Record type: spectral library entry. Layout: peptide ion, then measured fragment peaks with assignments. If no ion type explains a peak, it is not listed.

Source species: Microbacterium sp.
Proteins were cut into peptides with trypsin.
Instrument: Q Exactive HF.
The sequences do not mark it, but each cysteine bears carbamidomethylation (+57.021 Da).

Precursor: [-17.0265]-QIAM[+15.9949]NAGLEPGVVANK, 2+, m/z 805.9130
129.102   19 [y1-H2O]
130.086   6 [y1-NH3]
147.112   12 [y1]
155.081   5 [int PG]
186.087   5 [int NA]
219.079   7 [int AM[+15.9949]]
234.089   4 [int M[+15.9949]N-CO]
244.130   4 [y2-NH3]
254.149   12 [int PGV]
261.155   20 [y2]
262.085   18 [int M[+15.9949]N]
296.160   28 [b3]
332.192   39 [y3]
333.122   25 [int AM[+15.9949]N]
353.217   9 [int PGVV]
390.144   4 [int M[+15.9949]NAG]
404.160   5 [int AM[+15.9949]NA]
424.253   9 [int PGVVA]
431.260   39 [y4]
443.195   23 [b4]
493.237   9 [b5-CH4SO]
529.244   7 [a5]
538.298   5 [int PGVVAN]
557.239   24 [b5]
564.277   20 [b6-CH4SO]
587.349   4 [y6]
610.266   4 [b6-H2O]
628.275   66 [b6]
667.379   8 [y7-NH3]
668.270   14 [b7-NH3]
684.403   100 [y7]
685.296   21 [b7]
795.436   14 [y8-H2O]
798.380   3 [b8]
813.446   20 [y8]
910.396   4 [b9-NH3]
926.530   11 [y9]
983.551   48 [y10]
1054.587   15 [y11]
1151.604   3 [y12-NH3]
1168.630   12 [y12]
Confidence: almost certain, 99%

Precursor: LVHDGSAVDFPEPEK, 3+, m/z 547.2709
120.081   100 [imm F]
129.102   6 [y1-H2O]
130.086   6 [y1-NH3]
147.113   15 [y1]
185.165   2 [a2]
199.108   10 [int PE-CO]
215.102   5 [int VD]
227.103   22 [int PE]
253.094   8 [int HD]
258.144   2 [y2-H2O]
276.155   6 [y2]
350.219   8 [b3]
355.197   5 [y3-H2O]
373.209   69 [y3]
453.196   1 [int PEPE]
465.243   2 [b4]
484.238   5 [y4-H2O]
502.254   4 [y4]
522.270   2 [b5]
591.287   8 [b6-H2O]
599.304   43 [y5]
609.300   7 [b6]
652.340   5 [a7]
662.327   15 [b7-H2O]
680.336   23 [b7]
746.371   13 [y6]
779.408   6 [b8]
843.383   2 [y7-H2O]
861.399   17 [y7]
894.435   18 [b9]
Confidence: almost certain, 99%

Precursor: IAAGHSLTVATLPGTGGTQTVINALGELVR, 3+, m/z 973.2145
201.123   6 [int SL]
213.160   7 [int VI]
215.139   7 [int LT]
216.099   5 [int GTG]
228.134   16 [int IN]
256.129   23 [int PGT]
274.187   16 [y2]
313.152   5 [int PGTG]
387.271   20 [y3]
450.246   15 [b5]
471.220   8 [int PGTGGT]
516.315   7 [y4]
537.280   15 [b6]
573.335   57 [y5]
632.344   8 [b7-H2O]
650.364   21 [b7]
686.421   34 [y6]
733.393   8 [b8-H2O]
751.412   16 [b8]
757.458   28 [y7]
832.466   24 [b9-H2O]
850.476   28 [b9]
871.502   73 [y8]
891.992   8 [y18²⁺]
921.525   34 [b10]
984.582   100 [y9]
1004.555   68 [b11-H2O]
1022.569   30 [b11]
1083.658   50 [y10]
1117.639   77 [b12-H2O]
1135.646   53 [b12]
1184.707   43 [y11]
1312.765   27 [y12]
1413.793   7 [y13]
1470.825   15 [y14]
1527.849   16 [y15]
1528.845   19 [y15 iso1]
1764.945   6 [y18-H2O]
1782.983   46 [y18]
Confidence: highly likely, 90%